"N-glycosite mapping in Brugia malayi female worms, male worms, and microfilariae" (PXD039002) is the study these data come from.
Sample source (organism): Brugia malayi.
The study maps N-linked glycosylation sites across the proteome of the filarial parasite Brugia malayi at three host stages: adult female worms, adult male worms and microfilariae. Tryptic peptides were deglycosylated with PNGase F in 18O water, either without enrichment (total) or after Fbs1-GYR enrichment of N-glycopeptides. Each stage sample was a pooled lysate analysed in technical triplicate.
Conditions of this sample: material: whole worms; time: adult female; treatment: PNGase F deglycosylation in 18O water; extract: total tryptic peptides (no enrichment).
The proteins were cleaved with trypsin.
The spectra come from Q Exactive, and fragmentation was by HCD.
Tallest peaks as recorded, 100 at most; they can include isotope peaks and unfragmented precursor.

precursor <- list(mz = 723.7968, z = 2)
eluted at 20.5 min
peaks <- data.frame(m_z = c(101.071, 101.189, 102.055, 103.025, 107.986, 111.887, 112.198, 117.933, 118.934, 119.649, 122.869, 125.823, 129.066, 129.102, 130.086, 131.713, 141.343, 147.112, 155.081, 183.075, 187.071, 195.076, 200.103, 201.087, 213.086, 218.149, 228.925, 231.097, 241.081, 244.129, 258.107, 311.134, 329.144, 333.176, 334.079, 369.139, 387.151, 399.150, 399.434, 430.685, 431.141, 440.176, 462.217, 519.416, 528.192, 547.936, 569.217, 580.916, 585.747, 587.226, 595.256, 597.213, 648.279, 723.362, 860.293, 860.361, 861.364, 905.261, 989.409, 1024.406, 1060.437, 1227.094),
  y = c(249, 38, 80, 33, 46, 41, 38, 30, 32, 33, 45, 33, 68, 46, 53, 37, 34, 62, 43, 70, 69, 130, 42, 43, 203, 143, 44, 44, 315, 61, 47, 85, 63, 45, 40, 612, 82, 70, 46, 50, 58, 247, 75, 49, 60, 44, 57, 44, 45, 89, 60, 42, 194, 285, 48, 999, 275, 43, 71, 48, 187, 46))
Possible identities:
1. EEQAEPDGEEDAK - very strong
Modifications: none; Formula: C57H87N15O29; Monoisotopic mass: 1445.5794 Da; Intensity explained: 75%; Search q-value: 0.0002; Organism: Brugia malayi; Residues the ladder does not order: E1-Q3, P6-D7, G8-E9
Peak annotations:
- y1, 147.112
- y2, 218.149
- y3, 333.176
- y4, 462.217
- y6, 648.279
- y8, 860.361
- y8++, 430.685
- y9, 989.409
- y10, 1060.437
- b3, 387.151
- b5, 587.226
- y1-H2O, 129.102
- y1-NH3, 130.086
- y11-H2O++, 585.747
- b2-H2O, 241.081
- b3-H2O, 369.139
- b4-H2O, 440.176
- b5-H2O, 569.217
- a1, 102.055
- a2, 231.097
- int AE-H2O, 183.075
- int GE, 187.071
- int QA, 200.103
- int AE, 201.087
- int PD, 213.086
- int EQ, 258.107
- int EQA-H2O, 311.134
- int EQA, 329.144
- int EPDG, 399.150
- int DGEE, 431.141
- int PDGEE, 528.192
- immonium Q, 101.071
- y8 13C, 861.364